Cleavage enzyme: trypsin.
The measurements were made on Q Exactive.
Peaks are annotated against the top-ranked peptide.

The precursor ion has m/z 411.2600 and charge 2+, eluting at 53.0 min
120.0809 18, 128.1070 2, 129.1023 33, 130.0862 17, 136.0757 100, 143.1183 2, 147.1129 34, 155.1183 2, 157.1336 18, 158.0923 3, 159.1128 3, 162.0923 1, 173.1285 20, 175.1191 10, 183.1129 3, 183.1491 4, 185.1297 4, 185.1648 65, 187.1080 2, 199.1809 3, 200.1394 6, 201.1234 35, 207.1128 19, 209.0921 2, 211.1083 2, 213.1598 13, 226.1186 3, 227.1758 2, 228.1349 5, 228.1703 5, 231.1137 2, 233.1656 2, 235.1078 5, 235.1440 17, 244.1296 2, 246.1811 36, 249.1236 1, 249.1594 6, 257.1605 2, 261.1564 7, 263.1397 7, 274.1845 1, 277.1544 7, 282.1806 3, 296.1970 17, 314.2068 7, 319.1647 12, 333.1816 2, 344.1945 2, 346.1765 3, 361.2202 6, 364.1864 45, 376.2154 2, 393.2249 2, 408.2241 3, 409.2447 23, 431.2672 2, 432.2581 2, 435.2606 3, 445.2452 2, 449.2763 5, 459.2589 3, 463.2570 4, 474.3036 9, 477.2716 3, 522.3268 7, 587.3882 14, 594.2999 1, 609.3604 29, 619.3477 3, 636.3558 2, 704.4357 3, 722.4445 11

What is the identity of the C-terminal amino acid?
K = lysine.

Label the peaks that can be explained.
147.11: y1 +K, 246.18: y2 +V, 409.24: y3 +Y, 522.33: y4 +L, 609.36: y5 +S, 722.44: y6 +L, 213.16: b2 +VL, 129.10: y1-H2O, 130.09: y1-NH3, 228.17: y2-H2O, 704.44: y6-H2O, 282.18: b3-H2O, 185.16: a2, 173.13: int(LS-CO), 183.11: int(LS-H2O), 201.12: int(LS), 235.14: int(YV-CO), 249.16: int(LY-CO), 263.14: int(YV), 277.15: int(LY), 296.20: int(LSL-H2O), 314.21: int(LSL), 346.18: int(SLY-H2O), 364.19: int(SLY), 463.26: int(SLYV), 477.27: int(LSLY), 136.08: imm Y

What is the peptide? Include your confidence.
- VLSLYVK (confidence 0.99)

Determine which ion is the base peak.
m/z 136.0757 is imm Y: the immonium ion of tyrosine.